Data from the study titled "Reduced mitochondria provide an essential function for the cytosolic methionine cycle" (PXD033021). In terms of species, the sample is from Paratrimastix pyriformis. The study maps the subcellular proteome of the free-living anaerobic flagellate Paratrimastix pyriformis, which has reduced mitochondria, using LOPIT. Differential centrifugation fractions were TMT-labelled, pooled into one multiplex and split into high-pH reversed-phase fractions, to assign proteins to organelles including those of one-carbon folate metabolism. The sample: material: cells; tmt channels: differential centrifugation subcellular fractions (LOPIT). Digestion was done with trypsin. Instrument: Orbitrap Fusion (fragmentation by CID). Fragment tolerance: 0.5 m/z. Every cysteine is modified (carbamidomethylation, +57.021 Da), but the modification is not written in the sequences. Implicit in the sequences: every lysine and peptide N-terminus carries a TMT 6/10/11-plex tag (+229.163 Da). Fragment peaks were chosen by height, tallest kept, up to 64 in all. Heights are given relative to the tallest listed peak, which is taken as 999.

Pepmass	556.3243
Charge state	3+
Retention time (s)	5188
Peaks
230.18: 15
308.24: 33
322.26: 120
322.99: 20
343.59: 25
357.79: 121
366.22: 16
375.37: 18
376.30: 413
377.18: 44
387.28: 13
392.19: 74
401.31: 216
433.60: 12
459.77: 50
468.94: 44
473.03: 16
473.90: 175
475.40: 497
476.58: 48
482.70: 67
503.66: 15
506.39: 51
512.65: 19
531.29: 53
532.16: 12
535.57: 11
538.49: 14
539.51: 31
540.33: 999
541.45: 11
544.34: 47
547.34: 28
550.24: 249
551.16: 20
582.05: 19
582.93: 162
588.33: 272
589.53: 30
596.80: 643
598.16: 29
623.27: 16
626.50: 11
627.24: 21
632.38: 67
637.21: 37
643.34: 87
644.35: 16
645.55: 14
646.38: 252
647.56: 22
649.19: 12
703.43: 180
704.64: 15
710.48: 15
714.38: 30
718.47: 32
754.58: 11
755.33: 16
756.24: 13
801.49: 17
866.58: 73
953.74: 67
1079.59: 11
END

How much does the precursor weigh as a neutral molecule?
That works out to 1665.951 Da: (m/z − 1.00728) × 3.

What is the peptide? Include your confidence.
LYHASYDLVK
Confidence: high, 99%
Also possible: -

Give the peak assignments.
376.30,y1 +K
475.40,y2 +V
703.43,y4 +DL
866.58,y5 +Y
506.39,b2 +LY
643.34,b3 +H
322.26,b3^2+
714.38,b4 +A
357.79,b4^2+
801.49,b5 +S
401.31,b5^2+
482.70,b6^2+ +Y
1079.59,b7 +D
540.33,b7^2+
596.80,b8^2+ +L
646.38,b9^2+ +V
473.90,b6-H2O^2+
531.29,b7-H2O^2+
377.18,y1 M+1
476.58,y2 M+1
644.35,b3 M+1

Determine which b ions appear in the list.
b2, b3, b4, b5, b6, b7, b8 and b9.

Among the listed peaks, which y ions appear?
y1, y2, y4 and y5.

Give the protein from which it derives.
arginine--tRNA ligase (PAPYR_3916, A0ABQ8UKX4), residues 457 to 466.